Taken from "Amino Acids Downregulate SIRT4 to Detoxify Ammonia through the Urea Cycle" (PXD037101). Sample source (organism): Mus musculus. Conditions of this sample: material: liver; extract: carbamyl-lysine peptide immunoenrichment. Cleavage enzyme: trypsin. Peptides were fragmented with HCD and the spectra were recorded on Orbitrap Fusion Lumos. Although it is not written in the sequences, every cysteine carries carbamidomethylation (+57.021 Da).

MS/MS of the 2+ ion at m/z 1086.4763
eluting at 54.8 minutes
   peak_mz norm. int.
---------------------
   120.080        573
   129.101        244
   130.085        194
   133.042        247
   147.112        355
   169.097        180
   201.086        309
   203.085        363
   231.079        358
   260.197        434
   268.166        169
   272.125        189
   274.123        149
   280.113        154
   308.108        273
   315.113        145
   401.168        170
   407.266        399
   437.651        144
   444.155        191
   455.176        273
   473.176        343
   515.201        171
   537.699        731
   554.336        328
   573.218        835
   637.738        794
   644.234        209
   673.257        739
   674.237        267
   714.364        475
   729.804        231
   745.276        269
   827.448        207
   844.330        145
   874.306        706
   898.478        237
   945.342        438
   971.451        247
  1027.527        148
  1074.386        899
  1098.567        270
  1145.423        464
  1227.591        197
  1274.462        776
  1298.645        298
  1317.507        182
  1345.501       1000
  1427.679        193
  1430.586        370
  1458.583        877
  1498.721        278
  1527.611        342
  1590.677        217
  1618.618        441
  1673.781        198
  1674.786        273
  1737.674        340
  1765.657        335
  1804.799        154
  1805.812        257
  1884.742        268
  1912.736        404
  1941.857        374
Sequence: M(ox)T(-h2o)PGCEAEAEAEALCFFIK (highly likely, 85%)
Calculated mass: 2170.9373 Da | Explained intensity: 66% | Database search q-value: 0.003 | Neutral mass: 2170.938 Da
Ion assignments: 147.112 -> y1 | 260.197 -> y2 | 407.266 -> y3 | 554.336 -> y4 | 714.364 -> y5 | 827.448 -> y6 | 898.478 -> y7 | 1027.527 -> y8 | 1098.567 -> y9 | 1298.645 -> y11 | 1427.679 -> y12 | 1498.721 -> y13 | 1941.857 -> y17 | 971.451 -> y17++ | 231.079 -> b2 | 874.306 -> b8 | 945.342 -> b9 | 1074.386 -> b10 | 1145.423 -> b11 | 1274.462 -> b12 | 1345.501 -> b13 | 1458.583 -> b14 | 1618.618 -> b15 | 1912.736 -> b17 | 129.101 -> y1-H2O | 130.085 -> y1-NH3 | 203.085 -> a2 | 1317.507 -> a13 | 1430.586 -> a14 | 201.086 -> EA internal | 272.125 -> AEA internal | 274.123 -> LC internal | 280.113 -> CF-CO internal | 308.108 -> CF internal | 315.113 -> PGC internal | 401.168 -> EAEA internal | 444.155 -> PGCE internal | 455.176 -> CFF internal | 644.234 -> PGCEAE internal | 120.080 -> imm. F | 133.042 -> imm. C(cam)